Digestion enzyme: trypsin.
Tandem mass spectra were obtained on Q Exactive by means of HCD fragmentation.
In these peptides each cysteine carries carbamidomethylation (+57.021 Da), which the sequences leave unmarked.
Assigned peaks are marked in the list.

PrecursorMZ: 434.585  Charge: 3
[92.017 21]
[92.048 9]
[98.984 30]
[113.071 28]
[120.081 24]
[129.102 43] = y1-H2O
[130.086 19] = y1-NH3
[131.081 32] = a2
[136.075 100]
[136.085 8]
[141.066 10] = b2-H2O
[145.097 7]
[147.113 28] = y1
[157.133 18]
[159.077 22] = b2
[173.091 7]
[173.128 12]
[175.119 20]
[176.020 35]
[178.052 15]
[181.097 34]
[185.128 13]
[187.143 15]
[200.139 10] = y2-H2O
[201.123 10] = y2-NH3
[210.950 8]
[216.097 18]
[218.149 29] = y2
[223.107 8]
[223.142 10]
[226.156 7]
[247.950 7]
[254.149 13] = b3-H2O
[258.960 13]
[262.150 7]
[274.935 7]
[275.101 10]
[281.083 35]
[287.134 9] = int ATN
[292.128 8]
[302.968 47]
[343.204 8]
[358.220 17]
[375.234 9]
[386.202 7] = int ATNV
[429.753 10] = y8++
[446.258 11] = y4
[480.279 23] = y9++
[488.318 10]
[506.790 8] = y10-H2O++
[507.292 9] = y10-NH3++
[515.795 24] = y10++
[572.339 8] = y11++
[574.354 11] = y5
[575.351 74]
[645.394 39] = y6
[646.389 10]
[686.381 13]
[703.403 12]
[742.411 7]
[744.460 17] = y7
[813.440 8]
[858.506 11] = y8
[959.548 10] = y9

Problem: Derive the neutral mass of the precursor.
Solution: The calculation (m/z − 1.00728) × 3 returns 1300.733 Da.

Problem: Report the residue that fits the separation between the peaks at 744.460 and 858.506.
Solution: The residue matching the gap of 114.046 is asparagine (N), residue mass 114.043.

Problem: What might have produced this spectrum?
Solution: GTLATNVAKVQ(deam)AK, probability 98%

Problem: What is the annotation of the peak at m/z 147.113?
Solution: mz=147.113; ion=y1; description=the last residue (K), charge 1+

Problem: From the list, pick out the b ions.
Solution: b2.